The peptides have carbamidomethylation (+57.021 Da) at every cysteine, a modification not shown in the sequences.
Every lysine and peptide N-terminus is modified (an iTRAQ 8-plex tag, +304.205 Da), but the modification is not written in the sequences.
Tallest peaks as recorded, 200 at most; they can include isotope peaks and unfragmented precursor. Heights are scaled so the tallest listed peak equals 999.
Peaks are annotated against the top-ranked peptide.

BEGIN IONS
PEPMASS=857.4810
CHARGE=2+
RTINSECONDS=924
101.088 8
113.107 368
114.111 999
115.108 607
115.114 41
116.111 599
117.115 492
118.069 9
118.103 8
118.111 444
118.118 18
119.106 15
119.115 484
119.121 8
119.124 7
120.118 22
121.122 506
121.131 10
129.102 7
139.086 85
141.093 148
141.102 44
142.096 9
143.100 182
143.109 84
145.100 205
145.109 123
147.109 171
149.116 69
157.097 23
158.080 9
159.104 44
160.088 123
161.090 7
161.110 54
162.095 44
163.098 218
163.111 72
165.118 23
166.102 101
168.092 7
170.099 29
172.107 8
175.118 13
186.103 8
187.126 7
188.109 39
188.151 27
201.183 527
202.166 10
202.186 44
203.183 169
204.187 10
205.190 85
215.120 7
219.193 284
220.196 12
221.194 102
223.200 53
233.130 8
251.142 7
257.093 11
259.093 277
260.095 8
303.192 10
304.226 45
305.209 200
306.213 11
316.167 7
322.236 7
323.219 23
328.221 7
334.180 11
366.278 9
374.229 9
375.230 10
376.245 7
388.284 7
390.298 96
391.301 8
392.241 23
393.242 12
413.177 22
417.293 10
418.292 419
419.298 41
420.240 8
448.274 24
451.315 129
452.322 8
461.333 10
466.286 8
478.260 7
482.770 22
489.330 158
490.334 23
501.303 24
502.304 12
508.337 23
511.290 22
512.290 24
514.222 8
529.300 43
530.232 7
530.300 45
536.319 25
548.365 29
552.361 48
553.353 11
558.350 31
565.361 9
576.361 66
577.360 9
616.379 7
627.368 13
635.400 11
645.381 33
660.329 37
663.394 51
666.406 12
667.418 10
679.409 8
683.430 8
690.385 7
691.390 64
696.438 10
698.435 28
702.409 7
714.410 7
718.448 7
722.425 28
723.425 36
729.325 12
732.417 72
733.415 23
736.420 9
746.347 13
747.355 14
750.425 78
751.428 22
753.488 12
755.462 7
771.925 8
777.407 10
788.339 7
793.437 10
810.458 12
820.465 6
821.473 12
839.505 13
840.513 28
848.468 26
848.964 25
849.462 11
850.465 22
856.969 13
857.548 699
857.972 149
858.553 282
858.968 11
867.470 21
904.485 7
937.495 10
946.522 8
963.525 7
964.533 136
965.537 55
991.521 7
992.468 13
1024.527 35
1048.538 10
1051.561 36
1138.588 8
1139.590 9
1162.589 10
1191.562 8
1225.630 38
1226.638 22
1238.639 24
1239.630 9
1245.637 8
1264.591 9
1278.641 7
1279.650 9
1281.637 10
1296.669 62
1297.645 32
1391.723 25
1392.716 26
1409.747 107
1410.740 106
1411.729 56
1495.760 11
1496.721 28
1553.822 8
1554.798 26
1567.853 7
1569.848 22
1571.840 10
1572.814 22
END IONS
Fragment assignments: 451.32 y1 +K, 552.36 y2 +T, 666.41 y3 +N, 723.43 y4 +G, 810.46 y5 +S, 867.47 y6 +G, 964.53 y7 +P, 482.77 y7(2+), 1051.56 y8 +S, 1138.59 y9 +S, 1225.63 y10 +S, 1296.67 y11 +A, 418.29 b1 +I, 489.33 b2 +A, 576.36 b3 +S, 663.39 b4 +S, 750.43 b5 +S, 904.49 b7 +PG, 991.52 b8 +S, 1048.54 b9 +G, 1162.59 b10 +N, 793.44 y5-17, 946.52 y7-18, 1278.64 y11-18, 1279.65 y11-17, 558.35 b3-18, 645.38 b4-18, 732.42 b5-18, 1245.64 b11-18, 390.30 a1, 461.33 a2, 548.37 a3, 635.40 a4, 722.43 a5, 848.47 prec-18(2+), 413.18 internal-PGSGN, 514.22 internal-PGSGNT, 305.21 intact tag, 113.11 reporter ion, 114.11 reporter ion, 115.11 reporter ion, 115.11 reporter ion, 116.11 reporter ion, 117.12 reporter ion, 118.10 reporter ion, 118.11 reporter ion, 118.12 reporter ion, 119.11 reporter ion, 119.12 reporter ion, 119.12 reporter ion, 120.12 reporter ion, 121.12 reporter ion, 306.21 intact tag M+1, 391.30 a1 M+1, 419.30 b1 M+1, 452.32 y1 M+1, 490.33 b2 M+1, 577.36 b3 M+1, 733.42 b5-18 M+1, 751.43 b5 M+1, 848.96 prec-18(2+) M+1, 849.46 prec-18(2+) M+2, 965.54 y7 M+1, 1139.59 y9 M+1, 1226.64 y10 M+1
Rank 1: IASSSPGSGNTK, probability 99%
Mods: only the fixed ones
Molecular formula: C58[13C]14H124N20[15N]2O25
Protein: Type II restriction endonuclease like (MAE_51370, B0JX72)
Protein positions: 187-198
Observed mass: 1712.947 Da
Order taken from the database: none

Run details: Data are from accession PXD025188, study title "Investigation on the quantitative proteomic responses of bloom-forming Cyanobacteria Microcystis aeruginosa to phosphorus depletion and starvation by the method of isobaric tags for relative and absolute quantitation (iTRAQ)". The sample was obtained from Microcystis aeruginosa. Conditions of this sample: strain: FACHB-905; material: cells; medium: BG-11 with varied phosphorus; time: 7 days; mixed conditions: phosphorus 5.4 mg/L (2 replicates), 0.054 mg/L (3 replicates), 0 mg/L (3 replicates); fraction: SCX fraction 7. The peptides come from proteins digested with trypsin. Mass spectrometer: Q Exactive HF. Fragmentation method: HCD.